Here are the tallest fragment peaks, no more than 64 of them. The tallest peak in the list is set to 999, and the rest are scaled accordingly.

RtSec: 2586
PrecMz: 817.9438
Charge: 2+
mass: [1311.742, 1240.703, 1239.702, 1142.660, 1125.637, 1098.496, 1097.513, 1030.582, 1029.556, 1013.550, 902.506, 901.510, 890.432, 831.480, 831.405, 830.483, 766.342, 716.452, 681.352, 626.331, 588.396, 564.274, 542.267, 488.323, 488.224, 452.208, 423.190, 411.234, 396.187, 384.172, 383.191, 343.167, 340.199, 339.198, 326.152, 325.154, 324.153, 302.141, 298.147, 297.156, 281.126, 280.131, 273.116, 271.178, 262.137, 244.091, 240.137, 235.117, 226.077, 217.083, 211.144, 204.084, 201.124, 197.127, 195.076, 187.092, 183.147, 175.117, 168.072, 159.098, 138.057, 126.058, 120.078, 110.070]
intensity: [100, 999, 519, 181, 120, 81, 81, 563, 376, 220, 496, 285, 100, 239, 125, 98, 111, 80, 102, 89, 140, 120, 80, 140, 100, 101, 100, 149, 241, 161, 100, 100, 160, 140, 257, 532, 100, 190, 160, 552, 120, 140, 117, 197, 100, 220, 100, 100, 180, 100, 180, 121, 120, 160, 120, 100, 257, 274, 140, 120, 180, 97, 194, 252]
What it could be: {"(-17.03)-QNVAPLQANEVSILR": "firm, 99%"}
Theoretical neutral mass: 1633.8788 Da
Error: -3.5 ppm
Share of listed intensity explained: 29%
Bond coverage: 8 of 14
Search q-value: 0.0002
Protein: Dynein axonemal heavy chain 17 (DNAH17, A0A5F9D8M1)
Location: 560-574
Taxon: Oryctolagus cuniculus
Neutral mass: 1633.873 Da
Annotation: 175.117 y1 | 488.323 y4 | 830.483 y7 | 901.510 y8 | 1029.556 y9 | 1142.660 y10 | 1239.702 y11 | 325.154 b3 | 396.187 b4 | 271.178 y2-NH3 | 1125.637 y10-NH3 | 297.156 a3

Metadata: The sample analysed here came from Oryctolagus cuniculus cuniculus. The sample: strain: paternal line R; material: spermatozoa. The digest was prepared with trypsin. The mass spectrometer used for acquisition was TripleTOF 5600.